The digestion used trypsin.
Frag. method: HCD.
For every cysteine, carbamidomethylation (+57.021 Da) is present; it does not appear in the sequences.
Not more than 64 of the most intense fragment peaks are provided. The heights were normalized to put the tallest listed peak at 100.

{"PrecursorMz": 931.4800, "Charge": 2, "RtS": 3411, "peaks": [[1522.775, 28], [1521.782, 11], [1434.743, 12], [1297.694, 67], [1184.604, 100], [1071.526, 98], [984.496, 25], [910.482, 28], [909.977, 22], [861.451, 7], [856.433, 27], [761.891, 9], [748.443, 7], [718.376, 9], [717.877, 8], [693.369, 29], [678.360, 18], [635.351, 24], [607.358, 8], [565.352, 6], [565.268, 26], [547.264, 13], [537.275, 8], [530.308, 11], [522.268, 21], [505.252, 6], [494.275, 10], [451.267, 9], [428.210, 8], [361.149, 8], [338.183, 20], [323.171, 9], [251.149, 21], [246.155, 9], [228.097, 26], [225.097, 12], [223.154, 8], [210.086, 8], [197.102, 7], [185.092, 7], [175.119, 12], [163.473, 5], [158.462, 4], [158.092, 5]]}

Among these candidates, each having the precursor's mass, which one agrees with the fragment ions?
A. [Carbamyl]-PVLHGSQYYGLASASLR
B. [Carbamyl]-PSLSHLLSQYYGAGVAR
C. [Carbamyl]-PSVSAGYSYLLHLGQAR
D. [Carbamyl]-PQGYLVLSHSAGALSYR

Best fit: B
Matching the b and y ions to the spectrum gives 2 for A, 17 for B, 4 for C and 3 for D.

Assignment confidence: 0.99
Peak identities:
1184.604	y11
1071.526	y10
1297.694	y12
693.369	y7
856.433	y8
565.268	b5
228.097	b2
984.496	y9
251.149	int. HL
338.183	int. LSH
678.360	b6
547.264	b5-H2O
1434.743	y13
175.119	y1
225.097	int. SH
530.308	y6
1521.782	y14
246.155	y2
323.171	b3-H2O
451.267	int. LSHL
718.376	y13^2 iso1
223.154	int. HL-CO
210.086	b2-H2O
717.877	y13^2
428.210	b4
537.275	a5
861.451	y16^2
197.102	int. SH-CO
158.092	y1-NH3